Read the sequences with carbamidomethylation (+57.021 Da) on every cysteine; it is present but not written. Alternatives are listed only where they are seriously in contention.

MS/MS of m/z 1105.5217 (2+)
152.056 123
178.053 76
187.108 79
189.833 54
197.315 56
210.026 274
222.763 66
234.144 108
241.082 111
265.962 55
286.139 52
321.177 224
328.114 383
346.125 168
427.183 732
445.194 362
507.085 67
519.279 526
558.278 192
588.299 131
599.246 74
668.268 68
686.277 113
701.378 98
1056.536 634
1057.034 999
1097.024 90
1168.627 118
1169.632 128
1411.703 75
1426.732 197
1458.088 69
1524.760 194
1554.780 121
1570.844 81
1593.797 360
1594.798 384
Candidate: [+42.0106]-SESVIQGSNPDRVLS[+79.9663]PTSSK (98%)
Modifications: acetylation on the N-terminus and phosphorylation on S15
Formula: C88H149N26O38P
Error: +1.1 ppm
Peak labels: 234.144 is y2+ | 321.177 is y3+ | 519.279 is y5+ | 686.277 is y6+ | 346.125 is b3+ | 445.194 is b4+ | 558.278 is b5+ | 1524.760 is b14+ | 588.299 is y6-H3PO4+ | 668.268 is y6-H2O+ | 701.378 is y7-H3PO4+ | 1168.627 is y11-H3PO4+ | 1426.732 is y14-H3PO4+ | 1554.780 is y15-H3PO4+ | 241.082 is b2-H2O+ | 328.114 is b3-H2O+ | 427.183 is b4-H2O+ | 1593.797 is b15-H3PO4+ | 1056.536 is precursor-H3PO4++ | 187.108 is internal-SV | 286.139 is internal-PTS | 1057.034 is precursor-H3PO4++ M+1 | 1169.632 is y11-H3PO4+ M+1 | 1594.798 is b15-H3PO4+ M+1

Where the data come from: Source organism: Arabidopsis thaliana.